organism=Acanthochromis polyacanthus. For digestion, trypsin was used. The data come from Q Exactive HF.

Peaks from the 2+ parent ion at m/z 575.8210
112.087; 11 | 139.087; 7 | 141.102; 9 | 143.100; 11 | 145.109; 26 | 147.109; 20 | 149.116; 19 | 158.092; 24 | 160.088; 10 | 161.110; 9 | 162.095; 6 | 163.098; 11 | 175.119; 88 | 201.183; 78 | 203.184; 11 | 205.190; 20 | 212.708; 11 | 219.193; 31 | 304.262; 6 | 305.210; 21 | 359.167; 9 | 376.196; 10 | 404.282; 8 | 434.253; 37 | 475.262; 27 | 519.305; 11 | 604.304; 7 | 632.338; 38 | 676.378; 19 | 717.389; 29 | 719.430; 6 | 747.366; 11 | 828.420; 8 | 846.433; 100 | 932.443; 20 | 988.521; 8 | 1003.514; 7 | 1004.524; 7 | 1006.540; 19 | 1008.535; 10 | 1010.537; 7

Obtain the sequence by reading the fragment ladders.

The neutral mass calculated from the precursor m/z 575.8210 and charge 2+ is 1149.627 Da.

y fragments, read from the C-terminus, starting with one water and one proton (19.018):
y1 175.119: +156.101 = R
y 376.196: +201.077 = a gap that fits N + S (order open)
y 475.262: +99.066 = V
y 604.304: +129.042 = E
y 717.389: +113.085 = L/I
End of the y ladder to MH+: 433.25 = E with the terminal +304.21

b series read N-terminus first; origin at a proton (1.007):
b1 434.253: +433.246 = E with the terminal +304.21
b3 676.378: +242.125 = a gap that fits E + L/I (order open)

That gives (+304.21)-ELEV[201.077 Da]R; these steps do not settle the rest. L = Leu or Ile.

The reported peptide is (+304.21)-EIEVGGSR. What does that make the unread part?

The gap of 201.077 is GGS, calculated 201.075.
The peptide's calculated mass is 1149.630 Da.

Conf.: firm
Matched peaks:
Imm-R-NH3	112.09
y1-NH3	158.09
y1	175.12
intact tag	305.21
y4-NH3	359.17
y4	376.20
b1	434.25
y5	475.26
y6	604.30
b3	676.38
y7	717.39